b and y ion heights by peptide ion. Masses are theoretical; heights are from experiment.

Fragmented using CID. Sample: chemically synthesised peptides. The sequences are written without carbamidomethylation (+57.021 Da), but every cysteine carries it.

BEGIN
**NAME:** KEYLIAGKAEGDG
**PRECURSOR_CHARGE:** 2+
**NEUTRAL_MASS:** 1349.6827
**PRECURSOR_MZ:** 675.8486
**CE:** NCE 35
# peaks
248.088:2 y3
258.145:13 b2
359.710:3 b6^2+
377.130:3 y4
388.221:4 b7^2+
421.208:8 b3
448.167:8 y5
452.269:1 b8^2+
465.748:3 y10^2+
487.787:3 b9^2+
534.292:24 b4
547.280:5 y11^2+
552.308:15 b10^2+
576.262:13 y6
580.819:9 b11^2+
611.801:10 y12^2+
633.284:60 y7
638.333:100 b12^2+
647.376:71 b5
704.321:93 y8
718.413:32 b6
775.435:7 b7
817.405:59 y9
903.530:15 b8
930.489:25 y10
974.567:10 b9
1093.552:34 y11
1103.609:6 b10
1160.631:2 b11
1222.595:27 y12
END

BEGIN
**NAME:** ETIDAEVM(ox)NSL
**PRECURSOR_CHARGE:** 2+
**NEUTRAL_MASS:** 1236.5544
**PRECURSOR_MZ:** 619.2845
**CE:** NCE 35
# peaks
219.134:71 y2
231.098:4 b2
333.177:8 y3
344.182:12 b3
459.209:12 b4
480.212:46 y4
530.246:33 b5
579.281:100 y5
659.288:67 b6
708.323:29 y6
758.357:21 b7
779.360:8 y7
894.387:33 y8
905.392:38 b8
1007.471:17 y9
1019.435:92 b9
1106.467:25 b10
END

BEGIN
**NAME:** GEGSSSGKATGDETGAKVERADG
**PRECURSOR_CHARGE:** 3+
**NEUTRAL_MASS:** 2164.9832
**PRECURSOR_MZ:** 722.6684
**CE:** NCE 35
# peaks
244.093:2 b3
274.127:1 y5^2+
331.125:2 b4
387.709:5 y7^2+
418.157:6 b5
423.227:3 y8^2+
431.699:1 b10^2+
451.738:8 y9^2+
502.262:29 y10^2+
505.189:1 b6
547.247:15 y5
566.783:27 y11^2+
624.297:5 y12^2+
632.768:7 b14^2+
646.315:35 y6
652.807:10 y13^2+
661.279:100 b15^2+
690.305:7 b8
696.797:5 b16^2+
703.331:16 y14^2+
738.850:26 y15^2+
760.845:4 b17^2+
761.342:7 b9
774.410:14 y7
802.897:11 y16^2+
810.379:6 b18^2+
831.408:29 y17^2+
845.448:5 y8
862.390:2 b10
874.924:21 y18^2+
902.469:11 y9
918.440:23 y19^2+
919.412:10 b11
952.951:5 b20^2+
961.956:3 y20^2+
988.469:1 b21^2+
990.467:25 y21^2+
1003.517:7 y10
1034.438:15 b12
1054.988:2 y22^2+
1132.559:4 y11
1163.481:11 b13
1264.529:2 b14
1304.608:2 y13
1321.550:1 b15
1392.587:4 b16
END

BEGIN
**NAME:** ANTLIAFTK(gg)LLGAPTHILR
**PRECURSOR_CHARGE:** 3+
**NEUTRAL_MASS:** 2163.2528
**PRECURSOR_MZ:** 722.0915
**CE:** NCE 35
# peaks
269.677:3 y4^2+
287.135:10 b3
288.203:4 y2
320.200:2 y5^2+
368.727:15 y6^2+
400.219:9 b4
401.287:6 y3
404.245:7 y7^2+
432.756:9 y8^2+
489.298:11 y9^2+
513.303:11 b5
538.346:8 y4
545.840:8 y10^2+
584.340:9 b6
594.343:3 b10^2+
639.394:8 y5
650.885:12 b11^2+
666.909:16 y11^2+
679.396:7 b12^2+
714.914:4 b13^2+
731.409:3 b7
736.446:42 y6
763.440:4 b14^2+
790.967:62 y13^2+
807.484:12 y7
813.964:1 b15^2+
826.486:100 y14^2+
832.456:4 b8
864.505:45 y8
882.494:2 b16^2+
883.028:97 y15^2+
939.036:1 b17^2+
939.570:42 y16^2+
977.589:17 y9
990.094:33 y17^2+
995.578:4 b18^2+
1047.115:3 y18^2+
1074.594:3 b9
1090.673:4 y10
1187.678:4 b10
1300.762:2 b11
1357.784:2 b12
1428.821:1 b13
END

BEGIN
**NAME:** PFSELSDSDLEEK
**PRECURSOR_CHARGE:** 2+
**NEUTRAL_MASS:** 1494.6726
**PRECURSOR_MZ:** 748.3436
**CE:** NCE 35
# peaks
245.128:11 b2
276.155:6 y2
332.160:9 b3
405.198:4 y3
461.203:18 b4
518.282:17 y4
574.287:19 b5
626.283:2 y11^2+
633.309:10 y5
661.319:9 b6
699.817:3 y12^2+
720.341:29 y6
776.346:15 b7
835.368:29 y7
863.378:3 b8
922.400:100 y8
978.405:14 b9
1035.484:45 y9
1091.489:5 b10
1164.527:16 y10
1220.532:10 b11
1251.559:81 y11
1349.574:6 b12
1398.627:9 y12
END

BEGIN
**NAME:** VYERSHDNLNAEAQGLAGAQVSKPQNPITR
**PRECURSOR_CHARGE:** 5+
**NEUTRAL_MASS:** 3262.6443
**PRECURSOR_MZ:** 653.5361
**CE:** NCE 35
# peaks
413.233:6 y7^2+
423.242:5 y11^3+
446.921:4 y12^3+
465.928:6 y13^3+
477.280:21 y8^2+
486.303:3 y4
489.607:17 y14^3+
500.567:3 b13^3+
501.225:2 b8^2+
520.796:92 y9^2+
527.302:4 y15^3+
543.253:4 b14^3+
546.309:3 y16^3+
557.767:3 b9^2+
562.261:32 b15^3+
570.330:45 y10^2+
588.995:3 y17^3+
599.955:29 b16^3+
600.346:17 y5
612.674:2 y18^3+
614.789:3 b10^2+
623.634:60 b17^3+
634.359:59 y11^2+
635.315:19 b5
642.642:21 b18^3+
666.321:16 b19^3+
669.878:16 y12^2+
698.389:100 y13^2+
709.007:14 b20^3+
714.829:14 b12^2+
733.907:54 y14^2+
742.030:74 b21^3+
750.347:11 b13^2+
771.040:20 b22^3+
772.374:4 b6
790.449:6 y15^2+
814.377:13 b14^2+
818.960:14 y16^2+
825.458:6 y7
842.887:74 b15^2+
899.429:39 b16^2+
926.790:1 b26^3+
934.948:30 b17^2+
963.459:27 b18^2+
998.977:5 b19^2+
1063.006:16 b20^2+
END

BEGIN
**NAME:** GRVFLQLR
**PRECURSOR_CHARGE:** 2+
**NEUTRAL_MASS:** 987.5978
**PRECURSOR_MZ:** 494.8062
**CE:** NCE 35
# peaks
175.119:35 y1
214.130:25 b2
230.637:5 b4^2+
288.203:25 y2
313.198:5 b3
351.208:35 b6^2+
407.750:5 b7^2+
416.262:30 y3
460.267:20 b4
466.295:55 y7^2+
529.346:40 y4
573.351:25 b5
676.414:70 y5
701.409:100 b6
775.482:75 y6
814.493:45 b7
END

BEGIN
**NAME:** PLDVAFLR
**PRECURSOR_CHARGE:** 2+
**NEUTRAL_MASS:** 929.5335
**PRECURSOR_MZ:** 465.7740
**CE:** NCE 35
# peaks
175.119:2 y1
211.144:18 b2
288.203:3 y2
326.171:25 b3
425.239:13 b4
435.271:18 y3
496.277:5 b5
506.309:37 y4
605.377:21 y5
643.345:2 b6
720.404:100 y6
756.429:1 b7
833.488:15 y7
END